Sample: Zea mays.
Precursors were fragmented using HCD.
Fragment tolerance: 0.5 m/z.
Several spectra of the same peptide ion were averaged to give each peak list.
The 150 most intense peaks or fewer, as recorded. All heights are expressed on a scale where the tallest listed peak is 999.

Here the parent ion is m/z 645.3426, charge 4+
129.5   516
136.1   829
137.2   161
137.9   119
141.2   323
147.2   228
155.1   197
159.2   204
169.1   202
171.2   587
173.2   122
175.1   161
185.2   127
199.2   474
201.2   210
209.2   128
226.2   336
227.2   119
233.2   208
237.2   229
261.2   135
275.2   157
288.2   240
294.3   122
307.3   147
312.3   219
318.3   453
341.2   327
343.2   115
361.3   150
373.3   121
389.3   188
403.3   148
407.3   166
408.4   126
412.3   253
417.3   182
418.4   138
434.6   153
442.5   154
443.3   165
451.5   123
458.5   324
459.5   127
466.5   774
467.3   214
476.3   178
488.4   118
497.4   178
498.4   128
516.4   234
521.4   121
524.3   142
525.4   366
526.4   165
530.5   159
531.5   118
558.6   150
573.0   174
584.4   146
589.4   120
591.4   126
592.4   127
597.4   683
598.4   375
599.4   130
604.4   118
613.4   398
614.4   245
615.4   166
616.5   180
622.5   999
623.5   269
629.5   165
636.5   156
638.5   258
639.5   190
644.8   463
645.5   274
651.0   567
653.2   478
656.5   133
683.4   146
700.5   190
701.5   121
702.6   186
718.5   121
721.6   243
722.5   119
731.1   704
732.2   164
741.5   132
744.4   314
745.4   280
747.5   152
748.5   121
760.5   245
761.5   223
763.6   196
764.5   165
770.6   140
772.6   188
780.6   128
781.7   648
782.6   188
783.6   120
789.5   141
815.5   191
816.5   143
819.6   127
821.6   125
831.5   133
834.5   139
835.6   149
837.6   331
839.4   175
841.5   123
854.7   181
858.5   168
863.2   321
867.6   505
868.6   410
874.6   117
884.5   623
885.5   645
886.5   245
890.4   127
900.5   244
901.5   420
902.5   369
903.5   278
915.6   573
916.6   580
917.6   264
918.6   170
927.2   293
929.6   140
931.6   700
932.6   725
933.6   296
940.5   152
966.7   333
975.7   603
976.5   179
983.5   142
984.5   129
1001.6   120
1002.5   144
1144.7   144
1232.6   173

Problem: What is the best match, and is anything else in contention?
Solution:
#1 VVIFGLPGAYTGVC(cam)SQAHVPSYKK: confident, 99%

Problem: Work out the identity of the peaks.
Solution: 147.2 y1, 275.2 y2, 525.4 y4, 622.5 y5, 858.5 y7, 1144.7 y10, 702.6 y12^2, 731.1 y13^2, 781.7 y14^2, 863.2 y15^2, 927.2 y17^2, 975.7 y18^2, 651.0 y18^3, 199.2 b2, 312.3 b3, 516.4 b5, 171.2 a2, 929.6 y8 or b18^2, 136.1 imm(Y), 526.4 y4 isotope, 623.5 y5 isotope

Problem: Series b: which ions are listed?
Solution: b2, b3 and b5.

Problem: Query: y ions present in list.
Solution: y1, y2, y4, y5, y7, y10, y12, y13, y14, y15, y17 and y18.

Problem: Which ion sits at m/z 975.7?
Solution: The peak at m/z 975.7 is y18^2: the last 18 residues (PGAYTGVCSQAHVPSYKK), charge 2+.

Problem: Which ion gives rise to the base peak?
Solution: The peak at m/z 622.5 is assigned to y5, which represents the last 5 residues (PSYKK), charge 1+.